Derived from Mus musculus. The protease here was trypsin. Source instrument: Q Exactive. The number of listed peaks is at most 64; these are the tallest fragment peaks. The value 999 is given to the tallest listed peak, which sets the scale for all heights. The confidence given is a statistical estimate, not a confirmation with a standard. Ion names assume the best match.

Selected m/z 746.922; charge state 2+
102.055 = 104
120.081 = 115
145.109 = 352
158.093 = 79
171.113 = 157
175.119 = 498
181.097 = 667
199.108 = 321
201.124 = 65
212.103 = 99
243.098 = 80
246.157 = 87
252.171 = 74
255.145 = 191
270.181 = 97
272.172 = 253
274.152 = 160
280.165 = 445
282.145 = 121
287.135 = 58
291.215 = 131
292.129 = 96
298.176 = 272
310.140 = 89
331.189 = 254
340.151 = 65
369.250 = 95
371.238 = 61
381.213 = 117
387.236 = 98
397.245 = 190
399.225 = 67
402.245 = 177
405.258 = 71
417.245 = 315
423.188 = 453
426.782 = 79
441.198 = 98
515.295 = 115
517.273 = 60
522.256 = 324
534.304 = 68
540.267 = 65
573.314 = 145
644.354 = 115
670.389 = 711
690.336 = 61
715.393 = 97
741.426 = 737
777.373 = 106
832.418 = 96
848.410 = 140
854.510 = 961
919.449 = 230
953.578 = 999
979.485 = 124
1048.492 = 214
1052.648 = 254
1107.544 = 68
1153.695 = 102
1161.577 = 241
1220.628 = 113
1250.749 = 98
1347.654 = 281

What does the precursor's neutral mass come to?
The m/z less the proton mass (1.00728), all multiplied by 2, is 1491.829 Da.

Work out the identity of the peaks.
Imm-E 102.06; y1-NH3 158.09; int(PT-CO) 171.11; y1 175.12; int(PT-H2O) 181.10; int(PT) 199.11; int(TV) 201.12; b2 243.10; y2-NH3 255.15; y2 272.17; int(PTV-H2O) 280.17; int(PTV) 298.18; b3 340.15; y3 371.24; int(PTVV) 397.25; int(PTTV) 399.23; b4-H2O 423.19; b4 441.20; b5-H2O 522.26; b5 540.27; y6 670.39; y7 741.43; y8 854.51; y9 953.58; y10 1052.65; y11 1153.70; y12 1250.75

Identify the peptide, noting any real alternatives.
1. (+42.01)-AEPTVVIAPTTVPR	99%

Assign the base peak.
The peak at m/z 953.578 is y9: the last 9 residues (VIAPTTVPR), charge 1+.

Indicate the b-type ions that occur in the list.
b2, b3, b4 and b5.

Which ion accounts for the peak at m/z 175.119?
For m/z 175.119, the assignment is y1: the last residue (R), charge 1+.